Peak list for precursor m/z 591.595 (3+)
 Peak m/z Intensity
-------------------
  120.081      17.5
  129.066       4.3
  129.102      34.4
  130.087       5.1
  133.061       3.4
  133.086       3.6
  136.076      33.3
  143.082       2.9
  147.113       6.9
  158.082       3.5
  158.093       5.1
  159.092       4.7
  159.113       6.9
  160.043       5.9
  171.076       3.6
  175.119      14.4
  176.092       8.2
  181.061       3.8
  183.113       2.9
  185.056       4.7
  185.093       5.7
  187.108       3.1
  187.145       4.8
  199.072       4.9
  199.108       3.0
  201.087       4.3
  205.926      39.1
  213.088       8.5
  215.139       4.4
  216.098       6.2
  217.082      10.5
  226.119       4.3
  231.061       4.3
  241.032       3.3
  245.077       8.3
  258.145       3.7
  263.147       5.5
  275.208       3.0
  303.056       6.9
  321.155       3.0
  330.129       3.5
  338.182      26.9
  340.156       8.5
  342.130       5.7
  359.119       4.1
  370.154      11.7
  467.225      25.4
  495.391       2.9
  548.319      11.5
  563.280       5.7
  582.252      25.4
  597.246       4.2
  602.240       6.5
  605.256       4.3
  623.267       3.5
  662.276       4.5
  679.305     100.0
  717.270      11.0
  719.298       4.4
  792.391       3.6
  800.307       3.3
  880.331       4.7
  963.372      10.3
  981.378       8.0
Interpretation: DENKDDYTIPDEYR
Estimated confidence: 99%
Modified residues: none | Calculated monoisotopic mass: 1771.7537 Da | Share of listed intensity explained: 57% | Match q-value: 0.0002 | Neutral mass: 1771.763 Da | Termini: one end was not made by the enzyme
Fragment ions: immonium Y 136.08; y_1-NH3 158.09; y_1 175.12; int. PD-CO 185.09; int. TI-CO 187.15; int. PD 213.09; int. TI 215.14; a_2 217.08; int. DD 231.06; b_2 245.08; y_2-NH3 321.16; y_2 338.18; y_5²⁺ 340.16; int. PDE 342.13; b_3 359.12; y_3 467.23; y_4 582.25; b_5 602.24; y_5-NH3 662.28; y_5 679.31; b_6 717.27; y_6 792.39; b_7 880.33; b_8-H2O 963.37; b_8 981.38

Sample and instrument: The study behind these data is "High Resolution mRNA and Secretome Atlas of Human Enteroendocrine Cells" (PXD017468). The sample was taken from Homo sapiens. The sample: material: organoid conditioned medium; treatment: forskolin; dose: 10 µM; time: 24 h secretion after 5 days differentiation; extract: 10 kDa filtrate, endogenous peptides. Cleavage enzyme: trypsin. Measured on Q Exactive HF (HCD).